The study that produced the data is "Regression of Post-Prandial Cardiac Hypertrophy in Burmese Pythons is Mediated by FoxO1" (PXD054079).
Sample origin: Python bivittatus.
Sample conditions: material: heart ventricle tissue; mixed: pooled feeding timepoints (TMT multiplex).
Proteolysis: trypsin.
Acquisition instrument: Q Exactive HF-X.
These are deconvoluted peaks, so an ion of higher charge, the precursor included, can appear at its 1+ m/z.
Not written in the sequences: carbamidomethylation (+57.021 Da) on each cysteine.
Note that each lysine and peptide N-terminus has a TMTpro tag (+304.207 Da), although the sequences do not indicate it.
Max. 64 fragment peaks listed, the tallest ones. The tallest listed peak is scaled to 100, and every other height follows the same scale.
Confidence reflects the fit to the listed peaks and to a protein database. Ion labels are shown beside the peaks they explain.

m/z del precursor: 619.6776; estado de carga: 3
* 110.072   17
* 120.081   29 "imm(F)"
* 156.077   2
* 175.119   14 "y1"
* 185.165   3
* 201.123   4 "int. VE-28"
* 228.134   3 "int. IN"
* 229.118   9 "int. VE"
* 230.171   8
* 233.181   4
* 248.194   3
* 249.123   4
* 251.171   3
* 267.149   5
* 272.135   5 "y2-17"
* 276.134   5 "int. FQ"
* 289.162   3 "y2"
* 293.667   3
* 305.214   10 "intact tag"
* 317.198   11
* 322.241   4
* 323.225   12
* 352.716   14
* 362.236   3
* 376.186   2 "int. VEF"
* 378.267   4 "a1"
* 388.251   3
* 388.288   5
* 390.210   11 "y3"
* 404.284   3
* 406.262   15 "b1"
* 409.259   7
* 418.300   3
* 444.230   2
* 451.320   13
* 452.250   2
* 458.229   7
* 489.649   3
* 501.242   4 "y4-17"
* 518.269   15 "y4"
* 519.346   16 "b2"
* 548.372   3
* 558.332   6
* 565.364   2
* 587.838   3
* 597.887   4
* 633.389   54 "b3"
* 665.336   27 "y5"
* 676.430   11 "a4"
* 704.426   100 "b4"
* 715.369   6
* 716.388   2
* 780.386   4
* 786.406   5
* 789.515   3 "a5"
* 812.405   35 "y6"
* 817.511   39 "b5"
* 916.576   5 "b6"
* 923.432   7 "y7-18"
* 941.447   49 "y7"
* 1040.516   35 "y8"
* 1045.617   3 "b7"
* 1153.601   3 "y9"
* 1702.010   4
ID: TINALVEFFQTNR [99%]
Mods: only the fixed ones; Molecular formula: C78[13C]7H134N20[15N]2O24; Monoisotopic mass: 1856.0117 Da; Precursor error: -0.4 ppm; Share of listed intensity explained: 74%; Bonds covered: 12 of 12; Taxon: Python bivittatus; Measured neutral mass: 1856.011 Da